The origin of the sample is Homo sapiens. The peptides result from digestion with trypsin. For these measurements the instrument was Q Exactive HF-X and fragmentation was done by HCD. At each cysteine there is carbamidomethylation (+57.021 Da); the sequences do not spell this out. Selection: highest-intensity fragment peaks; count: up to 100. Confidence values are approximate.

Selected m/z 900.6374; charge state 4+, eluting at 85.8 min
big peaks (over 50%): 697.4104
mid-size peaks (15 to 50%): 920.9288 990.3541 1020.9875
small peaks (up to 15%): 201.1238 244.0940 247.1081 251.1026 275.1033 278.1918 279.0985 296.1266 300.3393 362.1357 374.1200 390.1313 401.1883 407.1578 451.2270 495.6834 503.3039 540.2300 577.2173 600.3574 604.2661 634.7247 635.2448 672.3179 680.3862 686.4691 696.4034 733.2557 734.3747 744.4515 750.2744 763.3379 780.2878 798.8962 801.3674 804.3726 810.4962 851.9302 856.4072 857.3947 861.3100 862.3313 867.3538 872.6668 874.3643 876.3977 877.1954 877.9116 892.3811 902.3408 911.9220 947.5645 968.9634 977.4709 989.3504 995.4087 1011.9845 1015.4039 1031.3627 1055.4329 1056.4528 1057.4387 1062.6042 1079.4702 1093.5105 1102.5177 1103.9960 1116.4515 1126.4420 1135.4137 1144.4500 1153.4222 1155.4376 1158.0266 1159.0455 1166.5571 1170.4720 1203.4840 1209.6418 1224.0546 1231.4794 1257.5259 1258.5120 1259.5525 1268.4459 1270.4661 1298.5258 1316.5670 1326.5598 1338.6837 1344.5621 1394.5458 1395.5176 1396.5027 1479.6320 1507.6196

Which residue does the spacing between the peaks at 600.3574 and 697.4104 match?
Gap: 97.0530 | Match: proline (P) | Residue mass: 97.0528

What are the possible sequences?
K[Label:2H(4)]GTCS[Phospho]DQEYDQYSLEDEEEFDHLPPPQPR[Label:13C(6)]
Probability: 90%
Other contenders: K[Label:2H(4)]GT[Phospho]CSDQEYDQYSLEDEEEFDHLPPPQPR[Label:13C(6)], probability 5%
The site of the modification is ambiguous.

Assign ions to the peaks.
697.4104 y6, 990.3541 b8, 1020.9875 y17(2+), 920.9288 y15(2+), 600.3574 y5, 977.4709 y16(2+), 856.4072 y14(2+), 1153.4222 b9, 1102.5177 y18(2+), 1268.4459 b10, 1396.5027 b11, 892.3811 b8-H3PO4, 810.4962 y7, 244.0940 DQ internal, 279.0985 YD internal, 861.3100 b7, 947.5645 y8, 407.1578 YDQ internal, 278.1918 y2, 634.7247 b10(2+), 1298.5258 b11-H3PO4, 1170.4720 b10-H3PO4, 1055.4329 b9-H3PO4, 798.8962 y13(2+), 780.2878 b12(2+), 734.3747 y12(2+), 1011.9845 y17-H2O(2+), 1209.6418 y10, 733.2557 b6, 911.9220 y15-H2O(2+), 503.3039 y4, 1158.0266 y19-NH3(2+), 251.1026 YS internal, 1395.5176 b22(2+), 680.3862 y6-NH3, 1224.0546 y20(2+), 1093.5105 y18-H2O(2+), 763.3379 b7-H3PO4, 495.6834 b8(2+), 201.1238 SL internal, 374.1200 EDE internal, 1135.4137 b9-H2O, 1338.6837 y11, 1166.5571 y19(2+), 451.2270 b4, 577.2173 b9(2+), 968.9634 y16-NH3(2+)

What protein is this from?
SLAIN motif-containing protein 1 (SLAIN1, Q8ND83), residues 310 to 338.